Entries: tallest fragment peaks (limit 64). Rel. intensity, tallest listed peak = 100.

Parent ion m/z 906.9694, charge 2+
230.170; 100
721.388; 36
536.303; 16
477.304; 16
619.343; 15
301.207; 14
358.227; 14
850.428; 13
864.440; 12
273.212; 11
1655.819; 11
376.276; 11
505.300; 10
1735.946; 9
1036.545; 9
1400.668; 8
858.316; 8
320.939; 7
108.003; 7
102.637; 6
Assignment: (+229.16)-AGFNGTSVEGQC(+57.02)K(+229.16)
Certainty: 0.99
Lower-ranked matches: n/a
Modifications: a TMT 6/10/11-plex tag on the N-terminus, carbamidomethylation on C12 and a TMT 6/10/11-plex tag on K13; Molecular formula: C71[13C]8H127N19[15N]2O25S; Precursor mass error: +0.0 ppm; Cleavages seen: 10 of 12; Source protein: Mitogen-activated protein kinase kinase kinase 4 (MAP3K4, Q9Y6R4); Species: Homo sapiens; Precursor neutral mass: 1811.924 Da
Ion assignments: cleaved tag 230.170, a1 273.212, b1 301.207, b2 358.227, y1 376.276, a3 477.304, b3 505.300, y2 536.303, b4 619.343, y4 721.388, y5 850.428, b7 864.440, y7 1036.545

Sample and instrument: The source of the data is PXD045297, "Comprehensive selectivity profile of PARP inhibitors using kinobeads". Taxon: Homo sapiens. Sample conditions: material: lysate mix of HEK293, K-562, HepG2 cells and placenta; method: kinobeads pull-down, TMT labelled. The proteins had been digested by trypsin.